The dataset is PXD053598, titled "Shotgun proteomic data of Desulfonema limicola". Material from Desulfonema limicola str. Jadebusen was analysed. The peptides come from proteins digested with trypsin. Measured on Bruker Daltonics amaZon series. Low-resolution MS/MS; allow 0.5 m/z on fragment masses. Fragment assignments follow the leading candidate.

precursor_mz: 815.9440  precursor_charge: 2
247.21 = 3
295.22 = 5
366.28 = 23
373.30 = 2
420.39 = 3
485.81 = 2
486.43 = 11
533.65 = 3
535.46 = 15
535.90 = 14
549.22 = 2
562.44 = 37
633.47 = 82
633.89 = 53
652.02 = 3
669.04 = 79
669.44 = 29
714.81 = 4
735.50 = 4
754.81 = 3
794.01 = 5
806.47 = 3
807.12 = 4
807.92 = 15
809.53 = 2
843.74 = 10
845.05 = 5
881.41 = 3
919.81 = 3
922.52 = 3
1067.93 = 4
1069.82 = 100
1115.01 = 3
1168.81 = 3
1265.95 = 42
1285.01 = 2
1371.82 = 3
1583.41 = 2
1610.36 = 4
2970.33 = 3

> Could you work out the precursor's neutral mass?
Using (m/z − 1.00728) × 2, the mass is 1629.873 Da.

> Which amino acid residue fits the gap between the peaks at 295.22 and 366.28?
The match is alanine (A): gap 71.06, residue mass 71.04.

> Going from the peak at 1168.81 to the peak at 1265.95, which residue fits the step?
The gap comes to 97.14. The residue that fits is proline (P), residue mass 97.05.

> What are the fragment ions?
295.22 b2, 366.28 b3, 373.30 y3, 486.43 y8++, 535.46 y9++, 562.44 b5, 633.47 y11++, 669.04 y12++, 807.12 precursor-H2O++, 843.74 y7, 1069.82 y9, 1168.81 y10, 1265.95 y11, 1371.82 b12

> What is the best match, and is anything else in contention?
MYAPVPENEINLLK
How sure: 99%